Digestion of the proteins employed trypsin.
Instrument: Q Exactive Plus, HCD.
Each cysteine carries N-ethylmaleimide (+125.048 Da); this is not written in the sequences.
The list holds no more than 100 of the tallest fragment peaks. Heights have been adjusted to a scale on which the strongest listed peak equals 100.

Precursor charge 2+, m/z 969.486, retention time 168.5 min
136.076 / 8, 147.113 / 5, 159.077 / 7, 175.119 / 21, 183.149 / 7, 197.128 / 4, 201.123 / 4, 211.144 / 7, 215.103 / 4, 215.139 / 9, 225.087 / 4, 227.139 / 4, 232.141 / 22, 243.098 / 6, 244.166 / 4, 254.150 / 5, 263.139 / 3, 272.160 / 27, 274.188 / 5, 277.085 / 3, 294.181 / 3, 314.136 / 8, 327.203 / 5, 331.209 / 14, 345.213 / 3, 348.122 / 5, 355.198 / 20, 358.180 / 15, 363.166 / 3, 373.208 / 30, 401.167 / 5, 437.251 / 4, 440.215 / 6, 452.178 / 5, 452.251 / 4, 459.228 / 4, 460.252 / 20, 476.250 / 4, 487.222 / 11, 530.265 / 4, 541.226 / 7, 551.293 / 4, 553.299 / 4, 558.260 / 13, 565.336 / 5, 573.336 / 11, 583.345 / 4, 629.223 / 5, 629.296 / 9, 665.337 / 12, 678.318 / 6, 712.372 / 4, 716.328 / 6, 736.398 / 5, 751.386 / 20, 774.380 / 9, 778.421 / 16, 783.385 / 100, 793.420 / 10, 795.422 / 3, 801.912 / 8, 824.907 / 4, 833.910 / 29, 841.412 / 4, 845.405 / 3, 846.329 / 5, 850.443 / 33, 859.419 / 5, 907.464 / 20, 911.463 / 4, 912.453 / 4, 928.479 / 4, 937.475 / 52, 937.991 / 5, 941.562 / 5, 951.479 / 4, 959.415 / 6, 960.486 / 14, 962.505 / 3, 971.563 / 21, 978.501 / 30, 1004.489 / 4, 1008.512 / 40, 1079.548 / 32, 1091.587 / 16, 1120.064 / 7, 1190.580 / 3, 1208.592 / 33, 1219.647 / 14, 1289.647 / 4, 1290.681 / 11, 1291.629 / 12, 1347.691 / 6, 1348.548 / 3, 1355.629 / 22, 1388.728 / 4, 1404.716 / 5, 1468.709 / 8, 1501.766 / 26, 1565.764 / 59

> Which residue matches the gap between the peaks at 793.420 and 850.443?
Gap: 57.023 | Match: glycine (G) | Residue mass: 57.021

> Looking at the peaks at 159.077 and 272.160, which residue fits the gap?
The difference is 113.083, which corresponds to leucine or isoleucine (L/I), residue mass 113.084.

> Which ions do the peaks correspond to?
136.076 is Imm-Y, 159.077 is b2, 175.119 is y1, 183.149 is int(PL-CO), 197.128 is int(LT-H2O), 211.144 is int(PL), 215.139 is int(LT), 232.141 is y2, 244.166 is a3, 254.150 is b3-H2O, 272.160 is b3, 277.085 is int(M[+15.9949]E), 331.209 is y3, 345.213 is a4, 348.122 is int(M[+15.9949]EA), 355.198 is b4-H2O, 358.180 is int(PLM[+15.9949]), 373.208 is b4, 452.251 is b5-H2O, 459.228 is int(TPLM[+15.9949]), 460.252 is y4, 487.222 is int(PLM[+15.9949]E), 558.260 is int(PLM[+15.9949]EA), 565.336 is b6-H2O, 573.336 is y5, 583.345 is b6, 629.296 is int(PLM[+15.9949]EAA), 678.318 is y13²⁺, 712.372 is b7-H2O, 736.398 is y6, 751.386 is y15-CH4SO²⁺, 774.380 is y15-H2O²⁺, 783.385 is y15²⁺, 793.420 is y7, 795.422 is b8-CH4SO, 801.912 is y16-CH4SO²⁺, 824.907 is y16-H2O²⁺, 833.910 is y16²⁺, 841.412 is b8-H2O, 850.443 is y8, 859.419 is b8, 912.453 is b9-H2O, 937.475 is y9, 960.486 is precursor-H2O²⁺, 1008.512 is y10, 1079.548 is y11, 1190.580 is y12-H2O, 1208.592 is y12, 1291.629 is y13-CH4SO, 1355.629 is y13, 1404.716 is y14-CH4SO, 1468.709 is y14, 1501.766 is y15-CH4SO, 1565.764 is y15

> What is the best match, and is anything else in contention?
* TGLTPLM[+15.9949]EAASGGYIEVGR: confident

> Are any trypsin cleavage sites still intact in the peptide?
Missed cleavages: none.

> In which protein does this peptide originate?
Ankyrin repeat and KH domain-containing protein mask (mask, Q9VCA8), residues 2514 to 2532 (shared; other genes: 1).

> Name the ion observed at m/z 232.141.
m/z: 232.141 | Ion: y2 | Description: the last 2 residues (GR), charge 1+

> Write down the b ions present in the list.
b2, b3, b4, b6 and b8.